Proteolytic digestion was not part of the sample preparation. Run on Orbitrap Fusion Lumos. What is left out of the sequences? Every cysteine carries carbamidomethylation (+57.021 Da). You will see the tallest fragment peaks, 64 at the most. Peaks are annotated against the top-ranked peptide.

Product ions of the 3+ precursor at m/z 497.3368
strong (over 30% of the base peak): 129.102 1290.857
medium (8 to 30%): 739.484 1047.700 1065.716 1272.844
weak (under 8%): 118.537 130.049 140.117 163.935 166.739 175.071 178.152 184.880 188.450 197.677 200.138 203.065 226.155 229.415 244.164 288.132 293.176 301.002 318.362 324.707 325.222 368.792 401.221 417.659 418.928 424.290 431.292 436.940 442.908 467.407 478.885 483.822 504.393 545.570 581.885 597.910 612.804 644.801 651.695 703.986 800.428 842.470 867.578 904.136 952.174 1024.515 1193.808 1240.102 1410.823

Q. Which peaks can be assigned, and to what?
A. 244.164 [y2 +PK]; 739.484 [y7]; 867.578 [y8 +K]; 483.822 [y9++ +V]; 1065.716 [y10 +V]; 1193.808 [y11 +K]; 1290.857 [y12 +P]; 200.138 [b2 +AK]; 129.102 [y1-H2O]; 226.155 [y2-H2O]; 325.222 [int. PKV]; 424.290 [int. PKVV]

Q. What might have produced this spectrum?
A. AKPKVVKPKKAAPK, probability 99%